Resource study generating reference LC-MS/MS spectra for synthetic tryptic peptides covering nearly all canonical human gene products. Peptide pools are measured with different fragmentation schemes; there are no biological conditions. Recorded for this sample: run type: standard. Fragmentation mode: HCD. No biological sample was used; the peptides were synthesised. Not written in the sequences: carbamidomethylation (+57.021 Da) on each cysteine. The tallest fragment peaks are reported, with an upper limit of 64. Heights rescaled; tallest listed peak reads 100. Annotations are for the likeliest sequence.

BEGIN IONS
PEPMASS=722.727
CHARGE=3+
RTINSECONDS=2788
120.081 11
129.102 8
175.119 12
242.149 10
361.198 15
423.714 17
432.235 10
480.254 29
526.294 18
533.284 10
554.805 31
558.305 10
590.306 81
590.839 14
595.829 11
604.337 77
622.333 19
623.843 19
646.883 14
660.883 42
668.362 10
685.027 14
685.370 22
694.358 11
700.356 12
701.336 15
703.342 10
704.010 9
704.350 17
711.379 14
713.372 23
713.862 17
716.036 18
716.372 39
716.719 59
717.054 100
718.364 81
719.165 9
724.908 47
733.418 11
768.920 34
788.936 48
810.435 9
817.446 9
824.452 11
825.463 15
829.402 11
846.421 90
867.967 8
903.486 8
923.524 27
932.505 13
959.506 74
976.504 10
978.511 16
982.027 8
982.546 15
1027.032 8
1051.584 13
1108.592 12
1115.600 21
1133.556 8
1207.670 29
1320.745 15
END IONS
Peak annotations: 175.119 -> y1, 242.149 -> internal-LQ, 361.198 -> y2, 423.714 -> y7++, 432.235 -> y3, 480.254 -> y8++, 526.294 -> b9++, 533.284 -> y4, 554.805 -> b10++, 558.305 -> y10++, 590.306 -> y5, 595.829 -> b11-NH3++, 604.337 -> b11++, 622.333 -> y11++, 660.883 -> b12++, 700.356 -> y6-H2O, 701.336 -> y6-NH3, 711.379 -> b6, 716.719 -> precursor-H2O+++, 717.054 -> precursor-NH3+++, 718.364 -> y6, 724.908 -> b13++, 788.936 -> b14++, 817.446 -> b15++, 824.452 -> b7, 829.402 -> y7-NH3, 846.421 -> y7, 867.967 -> b16++, 903.486 -> b17++, 923.524 -> b8, 959.506 -> y8, 978.511 -> y17++, 1027.032 -> y18++, 1051.584 -> b9, 1108.592 -> b10, 1115.600 -> y10, 1207.670 -> b11, 1320.745 -> b12
Candidates, best first: {"LPNEKEIVQGVLQQGTAWR": "very strong, 99%"}
Formula: C96H156N28O29; Backbone bonds with an ion: 15 of 18